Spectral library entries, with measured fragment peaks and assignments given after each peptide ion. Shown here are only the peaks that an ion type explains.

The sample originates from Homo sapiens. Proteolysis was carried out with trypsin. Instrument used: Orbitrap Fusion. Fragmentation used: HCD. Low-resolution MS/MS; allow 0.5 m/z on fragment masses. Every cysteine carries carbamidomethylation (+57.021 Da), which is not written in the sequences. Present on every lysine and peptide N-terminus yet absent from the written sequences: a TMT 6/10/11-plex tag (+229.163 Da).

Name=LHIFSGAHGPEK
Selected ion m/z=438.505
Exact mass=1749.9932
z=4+
- 240.76 (226) b2++;
- 297.24 (128) b3++;
- 315.26 (173) a1+;
- 330.30 (54) y4++;
- 343.30 (581) b1+;
- 376.33 (470) y1+;
- 377.33 (110) y1+ 13C;
- 398.92 (217) y5++;
- 414.37 (44) b5++;
- 442.98 (115) b6++;
- 452.38 (207) a2+;
- 463.01 (51) y7++;
- 480.34 (999) b2+;
- 481.32 (190) b2+ 13C;
- 487.38 (125) y2-H2O+;
- 505.37 (294) y2+;
- 580.00 (168) y9++;
- 593.50 (146) b3+;
- 594.42 (42) b3+ 13C;
- 602.41 (342) y3+;
- 603.40 (93) y3+ 13C;
- 659.48 (663) y4+;
- 660.46 (171) y4+ 13C;
- 796.49 (41) y5+;
- 884.56 (50) b6+;
- 955.68 (70) b7+
Assignment confidence: firm